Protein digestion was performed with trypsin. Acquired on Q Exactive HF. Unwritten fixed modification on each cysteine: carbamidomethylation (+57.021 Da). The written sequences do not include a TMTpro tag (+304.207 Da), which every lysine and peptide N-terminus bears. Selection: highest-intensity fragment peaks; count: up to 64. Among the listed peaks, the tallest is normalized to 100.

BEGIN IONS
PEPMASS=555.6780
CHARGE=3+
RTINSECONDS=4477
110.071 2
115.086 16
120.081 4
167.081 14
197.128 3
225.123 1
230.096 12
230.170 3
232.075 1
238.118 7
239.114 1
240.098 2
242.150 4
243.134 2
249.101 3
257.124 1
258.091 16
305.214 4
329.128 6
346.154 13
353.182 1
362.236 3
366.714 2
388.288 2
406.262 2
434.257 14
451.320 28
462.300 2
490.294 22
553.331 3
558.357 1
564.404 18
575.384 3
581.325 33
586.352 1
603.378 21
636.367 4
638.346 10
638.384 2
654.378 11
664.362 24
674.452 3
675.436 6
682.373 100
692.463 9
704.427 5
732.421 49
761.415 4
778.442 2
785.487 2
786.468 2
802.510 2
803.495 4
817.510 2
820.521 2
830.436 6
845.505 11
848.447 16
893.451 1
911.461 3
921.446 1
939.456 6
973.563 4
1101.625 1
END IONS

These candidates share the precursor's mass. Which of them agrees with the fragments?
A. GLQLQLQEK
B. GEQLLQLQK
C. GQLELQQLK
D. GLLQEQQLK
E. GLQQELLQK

C, GQLELQQLK. b and y ions matched to peaks: 3 for A, 7 for B, 11 for C, 8 for D and 5 for E.

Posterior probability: 99%
Peak annotations:
b4	732.421
y1	451.320
b2	490.294
b3	603.378
y2	564.404
b5	845.505
y3	692.463
y3-17	675.436
a4	704.427
y4-17	803.495
b6	973.563
intact tag	305.214
a3	575.384
y3-18	674.452
b1	362.236
y4-18	802.510
y4	820.521
a2	462.300
a5	817.510
b3-17	586.352
b7	1101.625